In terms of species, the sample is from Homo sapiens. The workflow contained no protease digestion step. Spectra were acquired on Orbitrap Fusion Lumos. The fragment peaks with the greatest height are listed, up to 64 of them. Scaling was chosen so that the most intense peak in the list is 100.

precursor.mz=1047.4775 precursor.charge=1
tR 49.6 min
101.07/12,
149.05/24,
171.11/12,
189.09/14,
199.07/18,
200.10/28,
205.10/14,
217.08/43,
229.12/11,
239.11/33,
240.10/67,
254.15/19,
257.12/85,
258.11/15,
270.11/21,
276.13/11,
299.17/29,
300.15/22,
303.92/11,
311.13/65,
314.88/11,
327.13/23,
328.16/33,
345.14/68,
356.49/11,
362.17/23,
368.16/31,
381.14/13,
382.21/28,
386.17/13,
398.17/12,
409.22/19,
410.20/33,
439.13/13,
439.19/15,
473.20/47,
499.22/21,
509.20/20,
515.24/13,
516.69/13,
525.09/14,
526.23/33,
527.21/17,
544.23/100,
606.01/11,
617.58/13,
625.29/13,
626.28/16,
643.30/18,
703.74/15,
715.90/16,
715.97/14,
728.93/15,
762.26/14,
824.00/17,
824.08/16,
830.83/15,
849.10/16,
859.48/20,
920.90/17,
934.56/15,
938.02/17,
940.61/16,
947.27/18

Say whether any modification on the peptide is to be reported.
Negative.

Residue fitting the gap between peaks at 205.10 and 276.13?
The gap is 71.03, which matches alanine (A), residue mass 71.04.

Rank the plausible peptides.
SEQQAVEAW - 0.99

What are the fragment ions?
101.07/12 imm. Q,
149.05/24 unassigned,
171.11/12 unassigned,
189.09/14 a2,
199.07/18 unassigned,
200.10/28 unassigned,
205.10/14 y1,
217.08/43 b2,
229.12/11 unassigned,
239.11/33 unassigned,
240.10/67 unassigned,
254.15/19 unassigned,
257.12/85 unassigned,
258.11/15 unassigned,
270.11/21 unassigned,
276.13/11 y2,
299.17/29 int QAV,
300.15/22 int AVE,
303.92/11 unassigned,
311.13/65 unassigned,
314.88/11 unassigned,
327.13/23 unassigned,
328.16/33 int QQA,
345.14/68 b3,
356.49/11 unassigned,
362.17/23 unassigned,
368.16/31 int EQQ-18,
381.14/13 unassigned,
382.21/28 unassigned,
386.17/13 int EQQ,
398.17/12 unassigned,
409.22/19 unassigned,
410.20/33 unassigned,
439.13/13 unassigned,
439.19/15 unassigned,
473.20/47 b4,
499.22/21 unassigned,
509.20/20 unassigned,
515.24/13 unassigned,
516.69/13 unassigned,
525.09/14 unassigned,
526.23/33 b5-18,
527.21/17 b5-17,
544.23/100 b5,
606.01/11 unassigned,
617.58/13 unassigned,
625.29/13 b6-18,
626.28/16 b6-17,
643.30/18 b6,
703.74/15 unassigned,
715.90/16 unassigned,
715.97/14 unassigned,
728.93/15 unassigned,
762.26/14 unassigned,
824.00/17 unassigned,
824.08/16 unassigned,
830.83/15 unassigned,
849.10/16 unassigned,
859.48/20 unassigned,
920.90/17 unassigned,
934.56/15 unassigned,
938.02/17 unassigned,
940.61/16 unassigned,
947.27/18 unassigned

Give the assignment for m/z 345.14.
m/z 345.14 represents b3, namely the first 3 residues (SEQ), charge 1+.